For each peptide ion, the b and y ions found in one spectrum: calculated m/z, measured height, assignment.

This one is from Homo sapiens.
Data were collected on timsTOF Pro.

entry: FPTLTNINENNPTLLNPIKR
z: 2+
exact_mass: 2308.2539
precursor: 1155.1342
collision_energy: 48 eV
mz_values: [303.214,513.351,560.308,627.394,740.478,787.435,853.562,1030.520,1051.662,1165.705,1408.791]
intensity_values: [82,100,34,69,85,48,67,15,76,18,16]
ion: ["y2","y4","b5","y5","y6","b7","y7","b9","y9","y10","y12"]

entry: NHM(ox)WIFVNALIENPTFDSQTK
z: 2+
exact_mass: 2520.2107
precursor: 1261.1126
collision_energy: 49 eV
mz_values: [252.109,376.219,399.145,463.251,578.278,585.224,698.308,845.376,923.447,944.445,1037.490,1058.488,1166.532,1279.616,1355.693,1484.735]
intensity_values: [88,50,100,26,52,90,93,65,50,30,12,25,27,54,45,44]
ion: ["b2","y3","b3","y4","y5","b4","b5","b6","y8","b7","y9","b8","y10","y11","b11","b12"]

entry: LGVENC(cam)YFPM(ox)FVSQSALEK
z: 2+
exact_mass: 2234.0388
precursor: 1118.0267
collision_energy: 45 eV
mz_values: [276.155,389.239,460.277,513.267,547.309,673.297,762.399,836.361,983.429,1008.536,1252.624,1399.693]
intensity_values: [58,44,45,23,67,9,38,43,42,31,100,21]
ion: ["y2","y3","y4","b5","y5","b6","y7","b7","b8","y9","y11","y12"]

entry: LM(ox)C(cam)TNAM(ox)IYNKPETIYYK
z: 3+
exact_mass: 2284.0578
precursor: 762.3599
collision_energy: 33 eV
mz_values: [261.127,310.176,421.157,457.237,473.239,522.205,578.306,659.838,686.807,687.371,707.285,716.380,789.897,825.416,854.320,882.437,913.467,932.961,967.405,988.452,1012.976,1041.562,1086.494,1130.468,1155.604,1318.668]
intensity_values: [98,62,29,47,39,26,21,45,47,25,38,35,39,44,35,18,36,56,38,47,75,35,100,26,8,32]
ion: ["b2","y2","b3","y7²⁺","y3","b4","y9²⁺","y10²⁺","b11²⁺","y5","b6","y11²⁺","y12²⁺","y13²⁺","b7","y14²⁺","y7","y15²⁺","b8","b16²⁺","y16²⁺","y8","y17²⁺","b9","y9","y10"]

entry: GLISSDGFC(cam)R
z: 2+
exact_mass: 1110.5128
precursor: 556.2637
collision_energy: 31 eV
mz_values: [284.197,335.150,371.229,482.218,539.240,573.288,654.266,741.298,828.331,941.415]
intensity_values: [25,31,19,29,96,22,13,41,100,4]
ion: ["b3","y2","b4","y3","y4","b6","y5","y6","y7","y8"]

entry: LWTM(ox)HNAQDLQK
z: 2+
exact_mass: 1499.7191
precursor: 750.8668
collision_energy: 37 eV
mz_values: [275.171,300.171,388.255,401.218,503.282,631.341,685.313,702.378,799.356,816.421,953.480,998.451,1113.478,1201.563,1226.562]
intensity_values: [49,52,100,60,37,54,36,33,32,43,27,50,56,49,43]
ion: ["y2","b2","y3","b3","y4","y5","b5","y6","b6","y7","y8","b8","b9","y10","b10"]

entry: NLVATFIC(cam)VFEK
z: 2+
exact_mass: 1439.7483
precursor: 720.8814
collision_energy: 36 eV
mz_values: [228.134,327.203,398.240,423.224,499.287,522.292,682.323,759.440,795.407,942.475,1043.523,1114.560,1213.629]
intensity_values: [69,56,23,77,53,100,47,45,72,77,28,48,44]
ion: ["b2","b3","b4","y3","b5","y4","y5","b7","y6","y7","y8","y9","y10"]